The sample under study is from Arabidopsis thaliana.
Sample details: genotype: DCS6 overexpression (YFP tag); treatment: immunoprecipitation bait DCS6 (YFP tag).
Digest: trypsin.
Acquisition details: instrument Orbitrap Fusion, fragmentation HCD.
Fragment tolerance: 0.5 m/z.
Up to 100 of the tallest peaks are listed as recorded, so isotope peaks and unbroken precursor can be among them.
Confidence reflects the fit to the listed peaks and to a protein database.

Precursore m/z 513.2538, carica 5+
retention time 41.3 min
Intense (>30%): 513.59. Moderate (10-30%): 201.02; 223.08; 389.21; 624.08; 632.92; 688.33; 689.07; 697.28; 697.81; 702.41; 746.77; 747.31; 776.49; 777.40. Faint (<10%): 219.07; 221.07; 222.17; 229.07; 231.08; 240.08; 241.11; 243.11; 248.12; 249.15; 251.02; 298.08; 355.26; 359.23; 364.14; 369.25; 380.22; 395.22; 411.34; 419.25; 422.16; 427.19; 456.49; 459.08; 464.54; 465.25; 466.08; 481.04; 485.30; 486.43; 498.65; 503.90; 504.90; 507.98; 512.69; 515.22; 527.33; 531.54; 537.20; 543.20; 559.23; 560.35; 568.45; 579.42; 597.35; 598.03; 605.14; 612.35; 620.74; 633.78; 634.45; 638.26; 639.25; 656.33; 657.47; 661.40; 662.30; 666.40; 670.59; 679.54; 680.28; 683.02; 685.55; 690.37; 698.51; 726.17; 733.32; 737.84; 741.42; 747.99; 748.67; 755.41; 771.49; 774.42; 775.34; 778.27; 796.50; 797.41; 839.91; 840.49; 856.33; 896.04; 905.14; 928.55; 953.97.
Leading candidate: AEEKPTVESVVEEETKDREETK
Probability correct: 0.99
Calculated monoisotopic mass: 2561.2344 Da | Error: -0.7 ppm | Matched intensity: 24% | Bond coverage: 13 of 21 | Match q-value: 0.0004 | Residues the ladder does not order: A1-E2, E3-K4, P5-T6, E14-K16, R18-E20, T21-K22
Marked peaks: 201.02 b2, 248.12 y2, 389.21 y6^2, 486.43 b9^2, 568.45 y9^2, 632.92 y10^2, 656.33 b6, 662.30 y5, 697.28 y11^2, 702.41 y18^3, 746.77 y12^2, 755.41 b7, 796.50 y13^2, 839.91 y14^2, 953.97 y16^2